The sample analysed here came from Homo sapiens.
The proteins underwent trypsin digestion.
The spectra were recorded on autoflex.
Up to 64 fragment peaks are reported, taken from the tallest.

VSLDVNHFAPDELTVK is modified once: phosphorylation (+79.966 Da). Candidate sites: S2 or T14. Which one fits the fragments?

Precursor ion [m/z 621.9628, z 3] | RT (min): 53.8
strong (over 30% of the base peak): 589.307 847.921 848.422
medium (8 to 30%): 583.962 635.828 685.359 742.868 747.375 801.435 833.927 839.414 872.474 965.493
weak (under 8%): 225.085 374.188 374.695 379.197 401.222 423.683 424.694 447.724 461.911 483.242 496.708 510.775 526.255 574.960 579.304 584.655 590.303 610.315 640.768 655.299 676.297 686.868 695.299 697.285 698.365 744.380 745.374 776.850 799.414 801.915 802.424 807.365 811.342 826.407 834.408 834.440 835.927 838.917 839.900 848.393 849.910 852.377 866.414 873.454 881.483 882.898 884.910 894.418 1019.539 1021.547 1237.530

S2 bears the modification, and the peptide is VS[Phospho]LDVNHFAPDELTVK. The site that agrees with y11++ at 635.828, y13++ at 742.868 and y7 at 801.435 is S2 and not T14.

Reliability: 99%
Peak annotations:
ion	m/z
y7	801.44
y7++	401.22
y8	872.47
y9	1019.54
y11++	635.83
y12++	685.36
y13++	742.87
y14++	799.41
y15++	882.90
b8++	496.71
y15-H3PO4++	833.93
b6-H3PO4	610.32
b7-H3PO4	747.38
b7-H3PO4++	374.19
b8-H3PO4++	447.72
b9-H3PO4	965.49
b9-H3PO4++	483.24
parent-H3PO4+++	589.31